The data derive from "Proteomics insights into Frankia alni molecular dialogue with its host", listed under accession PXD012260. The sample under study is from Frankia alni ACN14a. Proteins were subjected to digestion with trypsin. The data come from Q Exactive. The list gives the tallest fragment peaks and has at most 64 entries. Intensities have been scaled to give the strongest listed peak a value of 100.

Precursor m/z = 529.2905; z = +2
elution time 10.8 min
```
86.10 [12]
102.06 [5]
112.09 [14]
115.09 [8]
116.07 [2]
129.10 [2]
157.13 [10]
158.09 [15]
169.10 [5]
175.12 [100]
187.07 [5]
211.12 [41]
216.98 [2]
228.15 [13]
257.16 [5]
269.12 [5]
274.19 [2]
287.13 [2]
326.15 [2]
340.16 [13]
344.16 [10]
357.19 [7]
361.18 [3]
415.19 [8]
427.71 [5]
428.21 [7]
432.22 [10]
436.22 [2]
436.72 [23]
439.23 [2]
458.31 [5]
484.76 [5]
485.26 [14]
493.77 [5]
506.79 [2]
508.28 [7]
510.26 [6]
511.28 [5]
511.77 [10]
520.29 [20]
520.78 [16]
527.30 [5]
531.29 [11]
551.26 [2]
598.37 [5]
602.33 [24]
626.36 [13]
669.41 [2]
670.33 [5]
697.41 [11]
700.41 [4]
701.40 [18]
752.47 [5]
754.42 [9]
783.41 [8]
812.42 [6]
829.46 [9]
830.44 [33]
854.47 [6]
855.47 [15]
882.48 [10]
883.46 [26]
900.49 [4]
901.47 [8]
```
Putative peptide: AREVAVAGER, 0.99
Modifications: none
Precursor error: -1.1 ppm
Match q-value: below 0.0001
Protein's organism: Frankia alni
Precursor neutral mass: 1056.566 Da
Peak labels:
m/z 175.12: y1
m/z 361.18: y3
m/z 432.22: y4
m/z 531.29: y5
m/z 602.33: y6
m/z 701.40: y7
m/z 830.44: y8
m/z 493.77: y9²⁺
m/z 228.15: b2
m/z 357.19: b3
m/z 527.30: b5
m/z 626.36: b6
m/z 697.41: b7
m/z 754.42: b8
m/z 883.46: b9
m/z 158.09: y1-NH3
m/z 287.13: y2-NH3
m/z 344.16: y3-NH3
m/z 415.19: y4-NH3
m/z 812.42: y8-H2O
m/z 484.76: y9-H2O²⁺
m/z 485.26: y9-NH3²⁺
m/z 211.12: b2-NH3
m/z 340.16: b3-NH3
m/z 439.23: b4-NH3
m/z 510.26: b5-NH3
m/z 598.37: a6
m/z 669.41: a7
m/z 855.47: a9
m/z 520.29: prec-H2O²⁺
m/z 520.78: prec-NH3²⁺
m/z 187.07: internal GE
m/z 102.06: E immonium
m/z 112.09: R-NH3 immonium